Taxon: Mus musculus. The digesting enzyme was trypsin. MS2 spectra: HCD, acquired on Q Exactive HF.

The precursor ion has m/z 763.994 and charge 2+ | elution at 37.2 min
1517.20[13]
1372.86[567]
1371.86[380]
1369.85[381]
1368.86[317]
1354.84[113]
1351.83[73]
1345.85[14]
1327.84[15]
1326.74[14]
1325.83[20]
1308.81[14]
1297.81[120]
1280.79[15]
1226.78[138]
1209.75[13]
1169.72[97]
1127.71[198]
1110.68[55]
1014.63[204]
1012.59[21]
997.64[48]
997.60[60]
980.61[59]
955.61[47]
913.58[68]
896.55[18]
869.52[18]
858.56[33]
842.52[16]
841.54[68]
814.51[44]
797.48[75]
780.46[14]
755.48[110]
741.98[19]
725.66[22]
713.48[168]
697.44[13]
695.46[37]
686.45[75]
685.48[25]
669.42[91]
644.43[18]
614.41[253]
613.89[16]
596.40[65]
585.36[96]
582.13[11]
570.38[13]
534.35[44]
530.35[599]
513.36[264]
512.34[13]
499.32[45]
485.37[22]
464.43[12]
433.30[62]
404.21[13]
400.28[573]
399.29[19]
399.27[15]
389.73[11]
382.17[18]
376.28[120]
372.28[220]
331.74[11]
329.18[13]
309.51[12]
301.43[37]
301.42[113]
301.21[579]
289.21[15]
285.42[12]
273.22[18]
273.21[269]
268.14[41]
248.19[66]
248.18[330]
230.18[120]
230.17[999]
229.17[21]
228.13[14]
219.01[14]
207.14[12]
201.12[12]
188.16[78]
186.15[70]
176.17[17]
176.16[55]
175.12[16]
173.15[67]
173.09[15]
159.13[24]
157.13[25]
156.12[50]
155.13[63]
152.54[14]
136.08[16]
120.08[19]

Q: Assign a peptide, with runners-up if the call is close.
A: (tmt)-AVITVQRPGK(tmt) (confidence 0.99)

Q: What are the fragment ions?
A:
m/z 201.12: internal TV
m/z 228.13: internal VQ
m/z 230.17: tag ion
m/z 273.21: a1
m/z 301.21: b1
m/z 329.18: internal TVQ
m/z 372.28: a2
m/z 376.28: y1
m/z 400.28: b2
m/z 433.30: y2
m/z 485.37: a3
m/z 499.32: b7²⁺
m/z 512.34: y3-H2O
m/z 513.36: b3
m/z 530.35: y3
m/z 596.40: b4-H2O
m/z 613.89: y9²⁺
m/z 614.41: b4
m/z 669.42: y4-NH3
m/z 685.48: a5
m/z 686.45: y4
m/z 695.46: b5-H2O
m/z 713.48: b5
m/z 755.48: precursor-NH3²⁺
m/z 797.48: y5-NH3
m/z 814.51: y5
m/z 841.54: b6
m/z 896.55: y6-NH3
m/z 913.58: y6
m/z 980.61: b7-NH3
m/z 997.60: y7-NH3
m/z 997.64: b7
m/z 1014.63: y7
m/z 1110.68: y8-NH3
m/z 1127.71: y8
m/z 1209.75: y9-NH3
m/z 1226.78: y9

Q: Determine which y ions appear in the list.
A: y1, y2, y3, y4, y5, y6, y7, y8 and y9.

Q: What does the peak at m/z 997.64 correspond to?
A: You are looking at b7 at m/z 997.64, which corresponds to the first 7 residues (AVITVQR), charge 1+.

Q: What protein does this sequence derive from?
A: Laminin subunit beta-1 (Lamb1, P02469), residues 627 to 636.